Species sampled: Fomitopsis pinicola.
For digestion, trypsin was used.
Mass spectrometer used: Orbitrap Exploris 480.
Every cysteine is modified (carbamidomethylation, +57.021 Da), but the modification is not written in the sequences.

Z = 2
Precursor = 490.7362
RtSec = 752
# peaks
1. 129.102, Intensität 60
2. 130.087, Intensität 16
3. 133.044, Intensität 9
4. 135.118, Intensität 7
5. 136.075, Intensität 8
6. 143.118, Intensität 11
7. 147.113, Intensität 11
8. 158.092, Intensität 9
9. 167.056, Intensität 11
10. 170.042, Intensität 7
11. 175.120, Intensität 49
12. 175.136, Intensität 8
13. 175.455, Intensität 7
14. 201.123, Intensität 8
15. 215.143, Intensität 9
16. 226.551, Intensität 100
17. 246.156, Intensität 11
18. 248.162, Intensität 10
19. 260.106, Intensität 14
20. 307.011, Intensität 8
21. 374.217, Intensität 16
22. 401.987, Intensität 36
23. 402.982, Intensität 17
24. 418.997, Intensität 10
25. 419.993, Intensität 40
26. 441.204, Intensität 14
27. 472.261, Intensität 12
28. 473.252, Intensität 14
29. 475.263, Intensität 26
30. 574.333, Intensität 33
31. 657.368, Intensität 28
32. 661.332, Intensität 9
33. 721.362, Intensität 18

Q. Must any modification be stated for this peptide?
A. Yes, list oxidation on M3.

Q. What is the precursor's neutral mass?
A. The value is 979.458 Da, the product of (m/z − 1.00728) and 2.

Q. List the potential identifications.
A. VCM[Oxidation]VTGAAR
P(correct): 0.99

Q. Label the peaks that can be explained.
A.
m/z 133.04: imm. C(cam)
m/z 158.09: y1-NH3+
m/z 175.12: y1+
m/z 246.16: y2+
m/z 260.11: b2+
m/z 374.22: y4+
m/z 441.20: y8++
m/z 475.26: y5+
m/z 574.33: y6+
m/z 657.37: y7-CH4SO+
m/z 721.36: y7+

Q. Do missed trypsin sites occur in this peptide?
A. The peptide contains none.

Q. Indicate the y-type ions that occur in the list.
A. y1, y2, y4, y5, y6, y7 and y8.

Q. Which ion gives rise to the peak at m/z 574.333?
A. For m/z 574.333, the assignment is y6+: the last 6 residues (VTGAAR), charge 1+.

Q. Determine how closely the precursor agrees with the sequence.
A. By calculation the m/z is 490.7362, which means an error of -0.1 ppm.